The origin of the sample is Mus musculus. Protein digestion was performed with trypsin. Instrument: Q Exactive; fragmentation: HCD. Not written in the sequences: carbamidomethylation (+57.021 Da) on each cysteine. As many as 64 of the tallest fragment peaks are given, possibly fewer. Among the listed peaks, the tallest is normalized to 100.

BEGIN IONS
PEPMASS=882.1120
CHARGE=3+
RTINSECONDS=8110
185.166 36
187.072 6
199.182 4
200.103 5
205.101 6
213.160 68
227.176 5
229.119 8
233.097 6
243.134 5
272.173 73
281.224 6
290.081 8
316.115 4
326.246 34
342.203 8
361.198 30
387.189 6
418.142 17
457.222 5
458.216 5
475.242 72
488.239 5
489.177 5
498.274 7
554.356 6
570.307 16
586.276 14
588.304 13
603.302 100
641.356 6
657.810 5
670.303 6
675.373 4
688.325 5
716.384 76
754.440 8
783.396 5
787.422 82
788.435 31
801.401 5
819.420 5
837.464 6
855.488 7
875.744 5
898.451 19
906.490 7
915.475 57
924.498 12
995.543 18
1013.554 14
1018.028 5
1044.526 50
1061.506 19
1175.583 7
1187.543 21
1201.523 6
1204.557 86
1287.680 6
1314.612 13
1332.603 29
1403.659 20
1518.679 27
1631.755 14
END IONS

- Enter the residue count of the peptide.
  23 residues long.

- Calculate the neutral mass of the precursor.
  In daltons, 2643.314, from (m/z − 1.00728) × 3.

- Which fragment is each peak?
  603.30 y4+, 1204.56 y9+, 787.42 y6+, 716.38 y5+, 475.24 y3+, 213.16 b2+, 915.48 y7+, 1044.53 y8+, 185.17 a2+, 326.25 b3+, 361.20 y2+, 1332.60 y10+, 1518.68 y12+, 1187.54 y9-NH3+, 1403.66 y11+, 898.45 y7-NH3+, 995.54 b10-H2O+, 418.14 int(QCE), 1013.55 b10+, 1631.76 y13+, 586.28 y4-NH3+, 1314.61 y10-H2O+, 924.50 b9-H2O+, 754.44 b7+, 342.20 int(ILD), 229.12 int(LD), 290.08 int(CE), 855.49 b8+, 387.19 int(SALD), 187.07 int(DA), 554.36 b5+, 837.46 b8-H2O+, 227.18 int(LI), 200.10 int(AQ), 489.18 int(AQCE), 458.22 y3-NH3+, 657.81 y10-H2O++, 199.18 int(LI-CO), 316.12 int(DEA)

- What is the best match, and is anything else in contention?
  VLILDEATSALDAQCEQALQNWR, probability 0.99

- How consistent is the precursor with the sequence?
  The theoretical m/z is 882.1060, which gives an error of +6.8 ppm.

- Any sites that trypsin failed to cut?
  It has none.

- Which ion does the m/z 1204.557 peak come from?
  The m/z 1204.557 peak is y9+, meaning the last 9 residues (CEQALQNWR), charge 1+.